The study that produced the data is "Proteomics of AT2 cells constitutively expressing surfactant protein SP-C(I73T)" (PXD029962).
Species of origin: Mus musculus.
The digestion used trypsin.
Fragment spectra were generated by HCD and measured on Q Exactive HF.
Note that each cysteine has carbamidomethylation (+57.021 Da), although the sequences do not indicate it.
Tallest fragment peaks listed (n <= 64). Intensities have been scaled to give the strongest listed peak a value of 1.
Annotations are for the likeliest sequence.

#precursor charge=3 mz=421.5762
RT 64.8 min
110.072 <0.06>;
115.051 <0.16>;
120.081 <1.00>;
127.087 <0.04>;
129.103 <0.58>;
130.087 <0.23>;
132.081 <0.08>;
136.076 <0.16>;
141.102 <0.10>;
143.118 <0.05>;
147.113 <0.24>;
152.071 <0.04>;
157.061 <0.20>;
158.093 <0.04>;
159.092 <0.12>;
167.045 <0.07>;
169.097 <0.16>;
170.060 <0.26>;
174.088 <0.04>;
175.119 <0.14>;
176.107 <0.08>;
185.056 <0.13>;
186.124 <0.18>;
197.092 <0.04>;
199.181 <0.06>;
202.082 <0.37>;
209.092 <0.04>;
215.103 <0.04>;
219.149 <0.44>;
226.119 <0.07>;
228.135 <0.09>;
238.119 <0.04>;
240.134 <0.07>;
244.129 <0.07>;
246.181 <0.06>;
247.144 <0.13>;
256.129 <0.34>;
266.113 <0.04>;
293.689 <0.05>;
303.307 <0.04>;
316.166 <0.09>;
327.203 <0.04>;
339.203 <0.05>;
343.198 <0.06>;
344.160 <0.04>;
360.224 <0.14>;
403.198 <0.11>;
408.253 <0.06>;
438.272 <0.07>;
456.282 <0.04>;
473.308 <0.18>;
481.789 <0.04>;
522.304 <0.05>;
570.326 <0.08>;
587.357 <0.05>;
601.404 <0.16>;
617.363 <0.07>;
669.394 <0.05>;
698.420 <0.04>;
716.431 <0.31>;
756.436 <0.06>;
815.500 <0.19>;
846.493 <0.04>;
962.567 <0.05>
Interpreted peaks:
147.113	y1
246.181	y2
360.224	y3
473.308	y4
601.404	y5
716.431	y6
815.500	y7
408.253	y7^2
962.567	y8
481.789	y8^2
202.082	b2
129.103	y1-H2O
130.087	y1-NH3
343.198	y3-NH3
456.282	y4-NH3
698.420	y6-H2O
185.056	b2-NH3
174.088	a2
215.103	internal VD
219.149	internal VF-CO
228.135	internal LN
244.129	internal DK
247.144	internal VF
327.203	internal LNV
120.081	immonium F
Rank 1: SNVFVDKLNVK
How sure: 0.99
Formula: C57H95N15O17
Monoisotopic mass: 1261.7030 Da
Share of listed intensity explained: 58%
Cleavages seen: 9 of 10
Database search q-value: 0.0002
Protein: Myeloid leukemia factor 1 (Mlf1, Q9QWV4)
Neutral mass: 1261.707 Da